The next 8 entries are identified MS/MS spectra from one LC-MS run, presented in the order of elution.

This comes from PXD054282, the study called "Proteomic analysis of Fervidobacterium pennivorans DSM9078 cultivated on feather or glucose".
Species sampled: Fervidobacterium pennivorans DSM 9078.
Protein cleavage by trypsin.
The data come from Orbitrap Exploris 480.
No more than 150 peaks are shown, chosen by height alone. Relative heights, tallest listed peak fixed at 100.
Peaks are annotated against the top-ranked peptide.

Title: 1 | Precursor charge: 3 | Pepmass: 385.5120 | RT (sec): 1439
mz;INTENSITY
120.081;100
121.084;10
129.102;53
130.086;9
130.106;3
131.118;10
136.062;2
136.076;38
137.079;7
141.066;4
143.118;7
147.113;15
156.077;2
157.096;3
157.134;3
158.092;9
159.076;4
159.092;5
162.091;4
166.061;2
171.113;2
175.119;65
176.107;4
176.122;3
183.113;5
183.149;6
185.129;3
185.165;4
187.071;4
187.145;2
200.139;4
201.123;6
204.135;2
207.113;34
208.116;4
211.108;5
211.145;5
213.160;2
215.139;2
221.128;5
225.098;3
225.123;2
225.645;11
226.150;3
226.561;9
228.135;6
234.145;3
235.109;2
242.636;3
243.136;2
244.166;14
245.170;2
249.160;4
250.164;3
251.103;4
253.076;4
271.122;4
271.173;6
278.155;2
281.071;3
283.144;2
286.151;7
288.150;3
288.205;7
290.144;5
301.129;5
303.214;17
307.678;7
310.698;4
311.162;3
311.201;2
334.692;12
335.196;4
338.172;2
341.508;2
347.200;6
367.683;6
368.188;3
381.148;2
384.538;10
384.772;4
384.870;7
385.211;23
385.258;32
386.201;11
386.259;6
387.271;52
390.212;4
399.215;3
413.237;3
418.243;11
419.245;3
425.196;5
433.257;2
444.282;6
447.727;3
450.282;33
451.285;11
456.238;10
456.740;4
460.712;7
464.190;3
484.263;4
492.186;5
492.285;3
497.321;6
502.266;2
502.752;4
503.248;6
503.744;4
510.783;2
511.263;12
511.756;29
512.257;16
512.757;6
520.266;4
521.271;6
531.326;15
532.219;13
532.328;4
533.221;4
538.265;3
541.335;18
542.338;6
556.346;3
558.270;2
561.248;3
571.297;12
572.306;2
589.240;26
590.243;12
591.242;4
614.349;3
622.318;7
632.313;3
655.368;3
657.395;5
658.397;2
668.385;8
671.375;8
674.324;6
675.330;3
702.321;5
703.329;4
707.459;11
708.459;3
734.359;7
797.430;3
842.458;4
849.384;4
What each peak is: 120.08 (Imm-F), 121.08 (Imm-F 13C), 136.08 (Imm-Y), 137.08 (Imm-Y 13C), 158.09 (y1-NH3), 175.12 (y1), 176.12 (y1 13C), 207.11 (a2), 208.12 (a2 13C), 235.11 (b2), 242.64 (y4++), 243.14 (y4++ 13C), 286.15 (y5++), 347.20 (y3), 367.68 (y6++), 368.19 (y6++ 13C), 425.20 (y7++), 460.71 (y8++), 484.26 (y4), 571.30 (y5), 572.31 (y5 13C), 734.36 (y6), 849.38 (y7)
Likeliest peptide: SFADYSHTAR
Estimated probability: 0.99

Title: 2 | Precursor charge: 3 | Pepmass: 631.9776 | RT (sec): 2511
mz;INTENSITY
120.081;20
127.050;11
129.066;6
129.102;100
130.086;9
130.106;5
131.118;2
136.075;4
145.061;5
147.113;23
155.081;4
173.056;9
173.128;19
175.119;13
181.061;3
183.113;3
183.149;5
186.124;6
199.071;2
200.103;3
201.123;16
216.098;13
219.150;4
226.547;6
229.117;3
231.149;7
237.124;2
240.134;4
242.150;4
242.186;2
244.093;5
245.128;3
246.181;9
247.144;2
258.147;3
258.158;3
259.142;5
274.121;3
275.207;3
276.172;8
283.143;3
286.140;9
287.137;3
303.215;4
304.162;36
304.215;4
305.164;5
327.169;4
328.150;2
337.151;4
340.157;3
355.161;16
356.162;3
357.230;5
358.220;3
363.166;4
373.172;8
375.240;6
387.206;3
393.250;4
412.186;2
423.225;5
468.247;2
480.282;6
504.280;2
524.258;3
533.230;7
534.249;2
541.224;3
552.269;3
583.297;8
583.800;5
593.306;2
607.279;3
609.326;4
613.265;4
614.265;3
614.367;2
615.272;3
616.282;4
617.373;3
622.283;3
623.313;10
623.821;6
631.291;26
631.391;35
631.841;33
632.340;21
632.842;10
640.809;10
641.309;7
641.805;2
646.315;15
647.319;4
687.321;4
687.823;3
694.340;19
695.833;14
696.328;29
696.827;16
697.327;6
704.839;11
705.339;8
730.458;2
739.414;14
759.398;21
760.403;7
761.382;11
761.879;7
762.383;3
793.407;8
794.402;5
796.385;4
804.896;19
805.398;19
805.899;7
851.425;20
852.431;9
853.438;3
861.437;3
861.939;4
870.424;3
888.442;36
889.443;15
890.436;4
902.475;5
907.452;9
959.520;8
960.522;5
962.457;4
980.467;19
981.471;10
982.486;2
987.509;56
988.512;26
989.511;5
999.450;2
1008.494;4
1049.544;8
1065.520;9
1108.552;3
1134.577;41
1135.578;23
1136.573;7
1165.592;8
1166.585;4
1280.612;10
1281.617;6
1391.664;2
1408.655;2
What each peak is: 120.08 (Imm-F), 129.10 (y1-H2O), 130.09 (y1-NH3), 130.11 (y1-H2O 13C), 145.06 (a2), 147.11 (y1), 173.06 (b2), 244.09 (internal EGG), 246.18 (y2), 258.15 (a3), 286.14 (b3), 355.16 (b4-H2O), 356.16 (b4-H2O 13C), 373.17 (b4), 375.24 (y3-H2O), 393.25 (y3), 468.25 (b5-H2O), 480.28 (y4), 583.30 (y11++), 583.80 (y11++ 13C), 609.33 (y5), 640.81 (y12++), 641.31 (y12++ 13C), 641.81 (y12++ 13C2), 695.83 (y13-H2O++), 696.33 (y13-NH3++), 696.83 (y13-NH3++ 13C), 697.33 (y13-NH3++ 13C2), 704.84 (y13++), 705.34 (y13++ 13C), 761.38 (y14++), 761.88 (y14++ 13C), 762.38 (y14++ 13C2), 796.39 (y15-NH3++), 804.90 (y15++), 805.40 (y15++ 13C), 805.90 (y15++ 13C2), 851.43 (y8), 852.43 (y8 13C), 853.44 (y8 13C2), 861.44 (y16++), 861.94 (y16++ 13C), 962.46 (y9-H2O), 980.47 (y9), 981.47 (y9 13C), 1165.59 (y11), 1280.61 (y12), 1281.62 (y12 13C)
Likeliest peptide: GDLSIQDGKEGGQESFVK
Estimated probability: 0.99

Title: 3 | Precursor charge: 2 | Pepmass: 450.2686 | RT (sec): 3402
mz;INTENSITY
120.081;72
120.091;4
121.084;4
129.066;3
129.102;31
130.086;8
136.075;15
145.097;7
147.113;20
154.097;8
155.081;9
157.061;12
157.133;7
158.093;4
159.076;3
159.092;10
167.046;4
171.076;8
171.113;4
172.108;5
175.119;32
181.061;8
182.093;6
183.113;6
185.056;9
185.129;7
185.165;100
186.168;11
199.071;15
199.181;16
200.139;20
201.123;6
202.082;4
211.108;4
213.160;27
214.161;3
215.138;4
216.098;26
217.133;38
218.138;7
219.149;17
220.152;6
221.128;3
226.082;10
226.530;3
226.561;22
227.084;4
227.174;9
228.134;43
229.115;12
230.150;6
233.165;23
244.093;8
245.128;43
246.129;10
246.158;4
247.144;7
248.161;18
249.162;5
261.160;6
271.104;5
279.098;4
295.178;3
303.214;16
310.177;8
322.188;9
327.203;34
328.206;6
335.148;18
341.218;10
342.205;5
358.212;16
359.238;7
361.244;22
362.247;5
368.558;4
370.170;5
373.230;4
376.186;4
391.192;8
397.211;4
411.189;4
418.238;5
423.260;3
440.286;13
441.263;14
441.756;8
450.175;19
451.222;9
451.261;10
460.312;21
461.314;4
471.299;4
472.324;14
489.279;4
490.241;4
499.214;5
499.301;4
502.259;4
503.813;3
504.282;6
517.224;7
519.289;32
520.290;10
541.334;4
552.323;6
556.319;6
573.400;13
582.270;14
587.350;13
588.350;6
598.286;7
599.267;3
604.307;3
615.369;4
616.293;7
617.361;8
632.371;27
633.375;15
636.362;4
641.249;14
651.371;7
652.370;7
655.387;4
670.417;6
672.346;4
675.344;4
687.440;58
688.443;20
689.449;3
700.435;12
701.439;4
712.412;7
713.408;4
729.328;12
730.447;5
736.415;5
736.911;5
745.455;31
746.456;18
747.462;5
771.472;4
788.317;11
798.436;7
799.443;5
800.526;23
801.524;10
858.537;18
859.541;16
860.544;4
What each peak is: 158.09 (y1-NH3), 172.11 (a2), 175.12 (y1), 182.09 (b2-H2O), 246.16 (y2), 295.18 (b3-H2O), 342.21 (y6-NH3++), 359.24 (y3), 411.19 (b4-NH3), 441.26 (parent-H2O++), 441.76 (parent-NH3++), 472.32 (y4), 587.35 (y5), 588.35 (y5 13C), 700.44 (y6), 701.44 (y6 13C), 771.47 (y7)
Likeliest peptide: QALDLLAR
Estimated probability: 0.90

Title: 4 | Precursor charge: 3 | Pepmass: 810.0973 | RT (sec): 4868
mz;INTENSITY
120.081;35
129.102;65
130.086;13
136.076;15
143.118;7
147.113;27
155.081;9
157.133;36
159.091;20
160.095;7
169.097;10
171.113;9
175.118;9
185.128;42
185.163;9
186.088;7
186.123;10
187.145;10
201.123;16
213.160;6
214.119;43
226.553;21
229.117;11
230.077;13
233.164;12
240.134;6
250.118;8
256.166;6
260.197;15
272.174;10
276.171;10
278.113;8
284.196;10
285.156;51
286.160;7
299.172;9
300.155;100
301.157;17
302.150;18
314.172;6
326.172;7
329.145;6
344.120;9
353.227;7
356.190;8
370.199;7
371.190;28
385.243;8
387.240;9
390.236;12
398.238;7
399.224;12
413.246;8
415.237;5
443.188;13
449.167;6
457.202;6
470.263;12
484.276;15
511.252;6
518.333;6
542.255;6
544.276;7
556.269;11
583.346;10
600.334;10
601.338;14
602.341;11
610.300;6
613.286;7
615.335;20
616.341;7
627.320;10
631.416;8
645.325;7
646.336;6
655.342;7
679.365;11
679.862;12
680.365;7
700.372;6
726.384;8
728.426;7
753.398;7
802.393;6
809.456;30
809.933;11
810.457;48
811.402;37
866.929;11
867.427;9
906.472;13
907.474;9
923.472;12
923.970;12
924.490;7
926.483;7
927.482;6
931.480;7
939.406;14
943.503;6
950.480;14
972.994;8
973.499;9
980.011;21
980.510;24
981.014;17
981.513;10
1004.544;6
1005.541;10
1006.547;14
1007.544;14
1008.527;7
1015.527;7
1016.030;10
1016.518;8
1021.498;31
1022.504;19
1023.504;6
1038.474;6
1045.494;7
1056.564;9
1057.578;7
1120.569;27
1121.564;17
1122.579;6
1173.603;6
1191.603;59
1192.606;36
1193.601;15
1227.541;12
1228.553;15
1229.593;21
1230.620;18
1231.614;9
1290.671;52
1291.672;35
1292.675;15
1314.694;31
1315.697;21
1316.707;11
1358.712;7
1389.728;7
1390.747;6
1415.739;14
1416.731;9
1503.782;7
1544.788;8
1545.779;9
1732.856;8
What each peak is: 129.10 (y1-H2O), 130.09 (y1-NH3), 147.11 (y1), 157.13 (a2), 185.13 (b2), 284.20 (internal LAV), 300.16 (b3), 301.16 (b3 13C), 329.15 (internal DNV), 344.12 (internal NDN), 371.19 (internal ADLA), 390.24 (y4), 398.24 (internal AVIN), 399.22 (internal DLAV), 443.19 (internal NDNV), 457.20 (internal INDN), 484.28 (b5), 511.25 (y9++), 518.33 (y5), 583.35 (b6), 631.42 (y6), 728.43 (y7-H2O), 866.93 (y16++), 867.43 (y16++ 13C), 906.47 (y8), 907.47 (y8 13C), 923.47 (y17++), 923.97 (y17++ 13C), 1008.53 (y19++), 1021.50 (y9), 1022.50 (y9 13C), 1023.50 (y9 13C2), 1056.56 (y20-NH3++), 1120.57 (y10), 1121.56 (y10 13C), 1173.60 (y11-H2O), 1191.60 (y11), 1192.61 (y11 13C), 1193.60 (y11 13C2), 1290.67 (y12), 1291.67 (y12 13C), 1292.68 (y12 13C2), 1389.73 (y13), 1503.78 (y14), 1732.86 (y16)
Likeliest peptide: IADLAVINDNVVAVDC[+57.0215]DLKGSVK
Estimated probability: 0.99

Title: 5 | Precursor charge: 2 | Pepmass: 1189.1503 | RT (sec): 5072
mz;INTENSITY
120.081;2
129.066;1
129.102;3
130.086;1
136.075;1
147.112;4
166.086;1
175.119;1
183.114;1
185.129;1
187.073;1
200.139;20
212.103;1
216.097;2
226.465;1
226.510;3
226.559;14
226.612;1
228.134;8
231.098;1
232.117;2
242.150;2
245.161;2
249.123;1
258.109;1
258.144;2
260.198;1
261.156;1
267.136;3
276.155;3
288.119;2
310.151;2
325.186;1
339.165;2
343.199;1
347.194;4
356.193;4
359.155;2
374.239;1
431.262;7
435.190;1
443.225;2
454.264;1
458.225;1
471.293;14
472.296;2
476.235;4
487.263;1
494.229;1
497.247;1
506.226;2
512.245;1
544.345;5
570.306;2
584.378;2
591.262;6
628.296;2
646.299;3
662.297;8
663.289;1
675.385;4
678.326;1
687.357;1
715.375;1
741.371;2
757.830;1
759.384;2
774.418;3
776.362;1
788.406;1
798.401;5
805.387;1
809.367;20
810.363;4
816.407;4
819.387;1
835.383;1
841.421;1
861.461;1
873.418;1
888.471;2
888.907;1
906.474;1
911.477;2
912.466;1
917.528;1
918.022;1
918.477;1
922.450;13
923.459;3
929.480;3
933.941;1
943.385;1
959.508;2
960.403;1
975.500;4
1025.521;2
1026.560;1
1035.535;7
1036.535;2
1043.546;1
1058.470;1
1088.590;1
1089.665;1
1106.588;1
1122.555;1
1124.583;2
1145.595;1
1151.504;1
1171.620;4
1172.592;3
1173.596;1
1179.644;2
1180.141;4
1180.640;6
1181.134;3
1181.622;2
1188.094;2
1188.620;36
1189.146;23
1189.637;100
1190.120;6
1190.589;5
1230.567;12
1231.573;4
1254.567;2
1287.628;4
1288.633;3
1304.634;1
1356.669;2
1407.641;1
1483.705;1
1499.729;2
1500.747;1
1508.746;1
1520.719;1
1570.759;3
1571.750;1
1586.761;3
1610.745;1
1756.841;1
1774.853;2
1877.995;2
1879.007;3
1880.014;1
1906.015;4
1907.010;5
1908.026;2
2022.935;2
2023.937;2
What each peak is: 120.08 (Imm-F), 129.10 (y1-H2O), 130.09 (y1-NH3), 136.08 (Imm-Y), 147.11 (y1), 260.20 (y2), 374.24 (y3), 454.26 (y4-NH3), 471.29 (y4), 472.30 (y4 13C), 584.38 (y5), 798.40 (b7), 912.47 (b8), 917.53 (y15++), 918.02 (y15++ 13C), 1025.52 (b9), 1089.67 (y9), 1106.59 (b19-H2O++), 1172.59 (b10), 1173.60 (b10 13C), 1179.64 (parent-H2O++), 1180.14 (parent-NH3++), 1180.64 (parent-NH3++ 13C), 1181.13 (parent-NH3++ 13C2), 1287.63 (b11), 1288.63 (b11 13C), 1878.00 (a16), 1879.01 (a16 13C), 1880.01 (a16 13C2), 1906.02 (b16), 1907.01 (b16 13C), 1908.03 (b16 13C2)
Likeliest peptide: NAEIDRVNLFDKLTYLPNLK at M+1
Estimated probability: 0.99

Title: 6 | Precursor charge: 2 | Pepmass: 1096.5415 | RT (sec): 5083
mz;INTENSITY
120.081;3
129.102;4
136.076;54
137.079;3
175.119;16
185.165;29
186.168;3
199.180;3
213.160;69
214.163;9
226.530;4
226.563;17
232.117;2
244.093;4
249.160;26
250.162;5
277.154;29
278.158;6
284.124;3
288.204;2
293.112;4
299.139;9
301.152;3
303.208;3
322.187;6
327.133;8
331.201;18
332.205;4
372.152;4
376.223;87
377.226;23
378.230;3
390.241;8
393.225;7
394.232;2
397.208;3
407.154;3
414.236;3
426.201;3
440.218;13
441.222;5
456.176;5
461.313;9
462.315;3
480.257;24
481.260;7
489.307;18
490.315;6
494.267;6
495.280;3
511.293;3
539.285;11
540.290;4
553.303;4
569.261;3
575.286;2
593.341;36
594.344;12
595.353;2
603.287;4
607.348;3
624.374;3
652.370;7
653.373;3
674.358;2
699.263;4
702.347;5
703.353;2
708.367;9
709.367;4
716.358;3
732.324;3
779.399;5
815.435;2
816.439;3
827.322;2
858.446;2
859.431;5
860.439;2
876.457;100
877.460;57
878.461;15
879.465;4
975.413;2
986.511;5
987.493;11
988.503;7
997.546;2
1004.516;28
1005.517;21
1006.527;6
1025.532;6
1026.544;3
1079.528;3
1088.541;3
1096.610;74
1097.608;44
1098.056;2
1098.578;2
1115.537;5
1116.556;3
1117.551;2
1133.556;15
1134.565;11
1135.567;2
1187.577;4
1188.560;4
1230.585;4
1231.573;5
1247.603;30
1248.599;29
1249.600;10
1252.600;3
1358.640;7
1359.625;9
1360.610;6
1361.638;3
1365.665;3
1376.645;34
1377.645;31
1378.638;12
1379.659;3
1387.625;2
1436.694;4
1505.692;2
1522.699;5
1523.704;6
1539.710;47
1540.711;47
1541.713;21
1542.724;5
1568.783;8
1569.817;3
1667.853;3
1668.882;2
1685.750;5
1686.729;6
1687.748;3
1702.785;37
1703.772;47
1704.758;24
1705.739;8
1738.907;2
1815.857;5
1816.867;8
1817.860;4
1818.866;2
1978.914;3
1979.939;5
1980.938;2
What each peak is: 120.08 (Imm-F), 136.08 (Imm-Y), 137.08 (Imm-Y 13C), 175.12 (y1), 185.17 (a2), 186.17 (a2 13C), 213.16 (b2), 214.16 (b2 13C), 244.09 (internal EN), 249.16 (internal IY-CO), 250.16 (internal IY-CO 13C), 277.15 (internal IY), 278.16 (internal IY 13C), 284.12 (internal PAD), 293.11 (internal YE), 299.14 (internal YY-CO), 322.19 (y2), 327.13 (internal YY), 372.15 (internal NEQ), 376.22 (b3), 377.23 (b3 13C), 378.23 (b3 13C2), 390.24 (internal IYI), 393.23 (y3), 394.23 (y3 13C), 397.21 (internal PADI), 407.15 (internal YEN), 426.20 (internal EQPA), 440.22 (internal YIY), 441.22 (internal YIY 13C), 456.18 (internal YYE), 461.31 (a4), 462.32 (a4 13C), 480.26 (y4), 481.26 (y4 13C), 489.31 (b4), 490.32 (b4 13C), 553.30 (internal IYIY), 569.26 (internal IYYE), 593.34 (y5), 594.34 (y5 13C), 595.35 (y5 13C2), 624.37 (a5), 652.37 (b5), 653.37 (b5 13C), 708.37 (y6), 709.37 (y6 13C), 779.40 (y7), 815.44 (b6), 816.44 (b6 13C), 858.45 (y8-H2O), 859.43 (y8-NH3), 860.44 (y8-NH3 13C), 876.46 (y8), 877.46 (y8 13C), 878.46 (y8 13C2), 879.47 (y8 13C3), 986.51 (y9-H2O), 987.49 (y9-NH3), 988.50 (y9-NH3 13C), 1004.52 (y9), 1005.52 (y9 13C), 1006.53 (y9 13C2), 1133.56 (y10), 1134.57 (y10 13C), 1135.57 (y10 13C2), 1230.59 (y11-NH3), 1247.60 (y11), 1248.60 (y11 13C), 1249.60 (y11 13C2), 1358.64 (y12-H2O), 1359.63 (y12-NH3), 1376.65 (y12), 1377.65 (y12 13C), 1378.64 (y12 13C2), 1539.71 (y13), 1540.71 (y13 13C), 1541.71 (y13 13C2), 1542.72 (y13 13C3), 1685.75 (y14-NH3), 1702.79 (y14), 1815.86 (y15), 1816.87 (y15 13C), 1817.86 (y15 13C2), 1818.87 (y15 13C3), 1978.91 (y16)
Likeliest peptide: VIYIYYENEQPADISAFR at M+1
Estimated probability: 0.99

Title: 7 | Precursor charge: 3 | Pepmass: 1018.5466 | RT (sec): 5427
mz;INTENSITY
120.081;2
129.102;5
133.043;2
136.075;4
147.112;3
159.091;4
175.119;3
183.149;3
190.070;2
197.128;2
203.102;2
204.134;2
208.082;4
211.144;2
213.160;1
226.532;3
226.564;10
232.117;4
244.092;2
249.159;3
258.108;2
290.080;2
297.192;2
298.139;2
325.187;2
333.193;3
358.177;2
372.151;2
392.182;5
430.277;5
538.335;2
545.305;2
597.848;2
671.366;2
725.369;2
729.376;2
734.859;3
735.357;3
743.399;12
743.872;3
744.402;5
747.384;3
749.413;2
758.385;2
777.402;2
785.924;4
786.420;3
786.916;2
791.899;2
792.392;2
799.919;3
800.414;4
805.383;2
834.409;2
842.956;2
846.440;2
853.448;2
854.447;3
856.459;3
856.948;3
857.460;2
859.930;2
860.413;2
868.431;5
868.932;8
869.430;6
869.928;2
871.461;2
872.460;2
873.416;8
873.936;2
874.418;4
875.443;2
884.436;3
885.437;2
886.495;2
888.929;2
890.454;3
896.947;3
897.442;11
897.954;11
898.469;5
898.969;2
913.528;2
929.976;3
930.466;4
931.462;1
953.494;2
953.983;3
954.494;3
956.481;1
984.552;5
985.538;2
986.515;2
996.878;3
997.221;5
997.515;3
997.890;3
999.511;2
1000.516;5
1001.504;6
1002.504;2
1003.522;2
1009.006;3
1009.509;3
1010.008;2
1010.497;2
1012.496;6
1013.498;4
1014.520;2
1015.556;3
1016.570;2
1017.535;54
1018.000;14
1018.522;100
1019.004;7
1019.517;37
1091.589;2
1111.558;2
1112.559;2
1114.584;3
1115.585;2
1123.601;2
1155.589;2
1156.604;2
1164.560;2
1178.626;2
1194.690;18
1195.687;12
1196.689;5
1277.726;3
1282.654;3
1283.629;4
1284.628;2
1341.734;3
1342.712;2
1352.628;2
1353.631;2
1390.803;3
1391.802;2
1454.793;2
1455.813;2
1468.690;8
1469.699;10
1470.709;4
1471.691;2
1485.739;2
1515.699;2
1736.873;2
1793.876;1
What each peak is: 129.10 (y1-H2O), 147.11 (y1), 159.09 (Imm-W), 213.16 (b2), 298.14 (internal PAE), 333.19 (y2), 358.18 (internal LM[+15.9949]P), 372.15 (internal GANE), 597.85 (y10++), 671.37 (y11++), 734.86 (b13-NH3++), 735.36 (b13-NH3++ 13C), 743.40 (y6), 744.40 (y6 13C), 758.39 (b6), 799.92 (b14++), 800.41 (b14++ 13C), 853.45 (y7-H2O), 854.45 (y7-NH3), 856.46 (b15++), 871.46 (y7), 872.46 (y7 13C), 873.42 (b7), 874.42 (b7 13C), 929.98 (b16++), 984.55 (y8), 996.88 (parent-CH4SO+++), 1001.50 (b8), 1002.50 (b8 13C), 1091.59 (b19++), 1114.58 (b9), 1115.59 (b9 13C), 1194.69 (y10), 1195.69 (y10 13C), 1196.69 (y10 13C2), 1277.73 (y11-CH4SO), 1341.73 (y11), 1342.71 (y23++), 1390.80 (y12-CH4SO), 1391.80 (y12-CH4SO 13C), 1454.79 (y12), 1468.69 (b13-NH3), 1469.70 (b13-NH3 13C), 1470.71 (b13-NH3 13C2), 1485.74 (b13)
Likeliest peptide: IVREEMDKIGANEILM[+15.9949]PIIQPAELWK at M+1
Estimated probability: 0.99

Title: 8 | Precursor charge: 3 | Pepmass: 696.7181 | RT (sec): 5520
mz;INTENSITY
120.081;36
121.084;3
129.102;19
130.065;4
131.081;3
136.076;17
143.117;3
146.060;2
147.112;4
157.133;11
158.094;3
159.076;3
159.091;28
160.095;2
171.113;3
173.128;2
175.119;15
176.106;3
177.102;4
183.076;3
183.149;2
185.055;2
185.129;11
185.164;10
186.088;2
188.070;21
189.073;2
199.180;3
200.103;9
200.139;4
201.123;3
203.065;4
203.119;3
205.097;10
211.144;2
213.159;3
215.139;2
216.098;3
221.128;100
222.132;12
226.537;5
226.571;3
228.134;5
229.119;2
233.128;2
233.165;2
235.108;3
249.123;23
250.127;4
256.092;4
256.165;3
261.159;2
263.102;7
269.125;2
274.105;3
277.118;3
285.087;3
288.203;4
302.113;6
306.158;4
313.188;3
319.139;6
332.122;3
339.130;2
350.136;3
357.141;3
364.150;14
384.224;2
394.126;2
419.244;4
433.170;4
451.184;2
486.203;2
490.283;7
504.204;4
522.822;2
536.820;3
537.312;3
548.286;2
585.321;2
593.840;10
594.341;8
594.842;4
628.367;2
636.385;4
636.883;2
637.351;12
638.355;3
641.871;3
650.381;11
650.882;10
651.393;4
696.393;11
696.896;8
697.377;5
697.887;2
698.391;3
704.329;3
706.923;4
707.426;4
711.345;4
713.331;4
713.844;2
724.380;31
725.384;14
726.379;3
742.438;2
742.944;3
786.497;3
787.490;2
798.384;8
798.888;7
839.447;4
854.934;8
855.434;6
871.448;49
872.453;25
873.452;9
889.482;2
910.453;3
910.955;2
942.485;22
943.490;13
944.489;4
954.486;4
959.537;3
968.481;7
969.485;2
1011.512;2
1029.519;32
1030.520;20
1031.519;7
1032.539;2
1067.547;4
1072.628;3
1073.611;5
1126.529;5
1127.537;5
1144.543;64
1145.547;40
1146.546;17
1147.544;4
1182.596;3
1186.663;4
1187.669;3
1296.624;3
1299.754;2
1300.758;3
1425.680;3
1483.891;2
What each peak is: 120.08 (Imm-F), 121.08 (Imm-F 13C), 136.08 (Imm-Y), 159.09 (Imm-W), 160.10 (Imm-W 13C), 205.10 (y1), 302.11 (y2-NH3), 319.14 (y2), 536.82 (b9++), 585.32 (b10-NH3++), 593.84 (b10++), 594.34 (b10++ 13C), 594.84 (b10++ 13C2), 641.87 (b11-NH3++), 650.38 (b11++), 650.88 (b11++ 13C), 698.39 (b6-NH3), 706.92 (b12++), 707.43 (b12++ 13C), 742.44 (b13++), 742.94 (b13++ 13C), 959.54 (b8), 1072.63 (b9), 1186.66 (b10), 1187.67 (b10 13C), 1299.75 (b11), 1300.76 (b11 13C)
Likeliest peptide: LKRPYGPFLNIIAQSANW
Estimated probability: 0.90